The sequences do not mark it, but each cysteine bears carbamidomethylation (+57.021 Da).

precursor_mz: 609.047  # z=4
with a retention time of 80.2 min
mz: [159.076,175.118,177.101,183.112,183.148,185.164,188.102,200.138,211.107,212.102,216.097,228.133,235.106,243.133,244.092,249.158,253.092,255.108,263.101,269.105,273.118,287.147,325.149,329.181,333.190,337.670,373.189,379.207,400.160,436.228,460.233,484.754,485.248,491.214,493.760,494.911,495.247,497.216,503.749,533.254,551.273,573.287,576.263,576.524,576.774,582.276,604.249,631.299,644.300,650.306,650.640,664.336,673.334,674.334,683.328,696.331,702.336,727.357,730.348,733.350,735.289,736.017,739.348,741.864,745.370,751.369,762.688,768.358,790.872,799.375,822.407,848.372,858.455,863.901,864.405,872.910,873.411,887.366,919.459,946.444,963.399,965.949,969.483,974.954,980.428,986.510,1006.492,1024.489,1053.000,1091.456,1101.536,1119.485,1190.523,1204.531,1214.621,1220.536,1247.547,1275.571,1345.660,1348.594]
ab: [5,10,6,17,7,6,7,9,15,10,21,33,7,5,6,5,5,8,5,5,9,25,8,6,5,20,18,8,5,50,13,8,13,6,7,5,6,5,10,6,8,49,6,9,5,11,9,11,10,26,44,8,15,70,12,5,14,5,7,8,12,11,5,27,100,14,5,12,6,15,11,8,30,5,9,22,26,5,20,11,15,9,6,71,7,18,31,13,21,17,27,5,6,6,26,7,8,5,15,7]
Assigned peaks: 175.118 y1 +R | 379.207 y3 +GF | 436.228 y4 +G | 573.287 y5 +H | 287.147 y5^2 | 674.334 y6 +T | 337.670 y6^2 | 745.370 y7 +A | 373.189 y7^2 | 858.455 y8 +I | 986.510 y9 +Q | 493.760 y9^2 | 1101.536 y10 +D | 551.273 y10^2 | 1214.621 y11 +L | 1345.660 y12 +M | 673.334 y12^2 | 741.864 y13^2 +H | 494.911 y13^3 | 799.375 y14^2 +D | 533.254 y14^3 | 872.910 y15^2 +F | 582.276 y15^3 | 946.444 y16^2 +F | 631.299 y16^3 | 974.954 y17^2 +G | 650.306 y17^3 | 1024.489 y18^2 +V | 683.328 y18^3 | 1053.000 y19^2 +G | 702.336 y19^3 | 736.017 y20^3 +T | 228.133 b2 +IN | 329.181 b3 +T | 727.357 y7-H2O | 969.483 y9-NH3 | 484.754 y9-H2O^2 | 485.248 y9-NH3^2 | 733.350 y13-NH3^2 | 863.901 y15-H2O^2 | 864.405 y15-NH3^2 | 965.949 y17-H2O^2 | 211.107 b2-NH3 | 200.138 a2 | 159.076 internal TG | 188.102 internal NT-CO | 216.097 internal NT | 235.106 internal FD-CO | 244.092 internal DQ | 253.092 internal DH | 255.108 internal NTG-H2O | 263.101 internal FD | 269.105 internal HM | 273.118 internal NTG | 400.160 internal FDH | 497.216 internal DHML | 495.247 y13^3 13C | 650.640 y17^3 13C | 873.411 y15^2 13C
Interpretation: INTGVGFFDHMLDQIATHGGFR
Confidence: 99%
Lower-ranked matches: -
Mods: none; Monoisotopic mass: 2432.1695 Da; Explained intensity: 74%; Bond coverage: 19 of 21; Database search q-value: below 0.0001; Residues whose order the peaks leave open: I1-N2, G20-F21

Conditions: Protein digestion was performed with trypsin. Instrument = Orbitrap Fusion Lumos; fragmentation = HCD.